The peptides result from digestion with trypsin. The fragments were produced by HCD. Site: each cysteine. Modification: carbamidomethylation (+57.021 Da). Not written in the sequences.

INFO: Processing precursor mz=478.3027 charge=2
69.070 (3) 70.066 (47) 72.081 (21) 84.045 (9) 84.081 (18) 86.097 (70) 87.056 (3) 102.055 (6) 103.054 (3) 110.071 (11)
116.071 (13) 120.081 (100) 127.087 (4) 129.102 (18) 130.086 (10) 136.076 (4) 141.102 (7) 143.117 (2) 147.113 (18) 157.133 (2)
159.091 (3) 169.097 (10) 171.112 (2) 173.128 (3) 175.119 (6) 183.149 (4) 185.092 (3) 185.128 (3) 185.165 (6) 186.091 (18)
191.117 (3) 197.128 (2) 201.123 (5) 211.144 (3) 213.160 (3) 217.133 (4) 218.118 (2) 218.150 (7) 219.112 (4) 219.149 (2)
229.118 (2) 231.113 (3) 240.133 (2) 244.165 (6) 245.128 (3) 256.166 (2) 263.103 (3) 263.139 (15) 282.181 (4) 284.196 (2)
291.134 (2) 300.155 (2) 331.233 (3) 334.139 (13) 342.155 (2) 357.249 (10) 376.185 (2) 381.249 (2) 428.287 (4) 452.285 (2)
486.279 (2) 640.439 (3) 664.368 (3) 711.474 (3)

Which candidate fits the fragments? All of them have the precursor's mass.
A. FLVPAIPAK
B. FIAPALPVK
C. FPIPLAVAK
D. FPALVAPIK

D fits best. b and y ions matched: 3 for A, 1 for B, 4 for C and 6 for D.

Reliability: 98%
Ions assigned: imm P at 70.07, imm V at 72.08, imm K-NH3 at 84.08, imm L/I at 86.10, imm F at 120.08, y1-H2O at 129.10, y1-NH3 at 130.09, PA-CO internal at 141.10, VA-CO internal at 143.12, y1 at 147.11, AL-CO internal at 157.13, PA internal at 169.10, VA internal at 171.11, PI-CO internal at 183.15, AL internal at 185.13, LV-CO internal at 185.17, PI internal at 211.14, LV internal at 213.16, a2 at 217.13, b2 at 245.13, PAL internal at 282.18, ALV internal at 284.20, y3 at 357.25, PALV internal at 381.25, y4 at 428.29, PALVA internal at 452.29, y6 at 640.44, y7 at 711.47